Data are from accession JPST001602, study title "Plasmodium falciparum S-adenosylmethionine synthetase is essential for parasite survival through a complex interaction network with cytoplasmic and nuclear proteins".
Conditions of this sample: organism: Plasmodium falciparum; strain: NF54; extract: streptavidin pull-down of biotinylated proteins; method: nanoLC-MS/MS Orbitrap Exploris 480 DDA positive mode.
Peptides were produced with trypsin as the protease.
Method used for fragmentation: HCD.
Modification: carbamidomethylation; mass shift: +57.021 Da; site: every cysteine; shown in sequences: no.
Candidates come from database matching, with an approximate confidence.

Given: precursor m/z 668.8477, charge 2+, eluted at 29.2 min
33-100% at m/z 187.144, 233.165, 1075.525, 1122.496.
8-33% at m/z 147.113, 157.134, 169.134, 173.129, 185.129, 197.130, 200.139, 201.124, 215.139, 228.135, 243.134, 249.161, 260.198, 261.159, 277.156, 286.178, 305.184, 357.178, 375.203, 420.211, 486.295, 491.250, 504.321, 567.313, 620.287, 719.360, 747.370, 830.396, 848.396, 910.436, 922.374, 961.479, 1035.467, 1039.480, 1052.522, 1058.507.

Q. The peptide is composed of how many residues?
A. 11 residues long.

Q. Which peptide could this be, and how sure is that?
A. LAIEYCTPEIK, probability 0.99

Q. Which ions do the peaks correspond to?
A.
147.113 y1 +K
260.198 y2 +I
486.295 y4 +PE
747.370 y6 +CT
910.436 y7 +Y
1039.480 y8 +E
185.129 b2 +LA
157.134 a2

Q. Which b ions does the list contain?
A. b2.

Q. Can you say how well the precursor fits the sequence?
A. The calculated value is m/z 668.8445, and the resulting error is +4.8 ppm.

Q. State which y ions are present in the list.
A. y1, y2, y4, y6, y7 and y8.